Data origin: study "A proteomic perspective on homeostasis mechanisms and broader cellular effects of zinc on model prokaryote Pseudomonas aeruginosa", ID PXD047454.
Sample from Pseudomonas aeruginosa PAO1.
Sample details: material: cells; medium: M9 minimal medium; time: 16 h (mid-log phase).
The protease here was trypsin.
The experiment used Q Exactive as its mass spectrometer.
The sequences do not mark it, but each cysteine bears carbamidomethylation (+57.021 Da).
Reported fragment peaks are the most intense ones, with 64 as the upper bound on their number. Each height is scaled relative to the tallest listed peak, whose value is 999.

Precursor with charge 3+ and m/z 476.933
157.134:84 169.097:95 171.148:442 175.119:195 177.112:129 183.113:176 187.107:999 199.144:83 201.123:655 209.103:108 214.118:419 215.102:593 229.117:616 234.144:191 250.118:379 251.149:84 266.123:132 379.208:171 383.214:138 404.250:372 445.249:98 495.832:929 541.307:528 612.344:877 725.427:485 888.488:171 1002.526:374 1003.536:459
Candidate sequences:
1) IDVVNYIAHGISK (prob. 0.99)
Chemical formula: C65H105N17O19; Calculated mass: 1427.7773 Da; Share of listed intensity explained: 72%; Bonds covered: 7 of 12; From protein: ATP-binding protease component ClpA (clpA, Q9I0L8); Residues: 132-144; Order taken from the database: I1-D2, N5-Y6, G10-I11, S12-K13
Annotation:
* 234.144 = y2
* 404.250 = y4
* 612.344 = y6
* 725.427 = y7
* 1002.526 = y9
* 229.117 = b2
* 888.488 = b8
* 201.123 = a2
* 171.148 = internal-VV-CO
* 187.107 = internal-DV-CO
* 199.144 = internal-VV
* 209.103 = internal-AH
* 214.118 = internal-VN
* 215.102 = internal-DV
* 266.123 = internal-AHG
* 379.208 = internal-IAHG
* 1003.536 = y9+i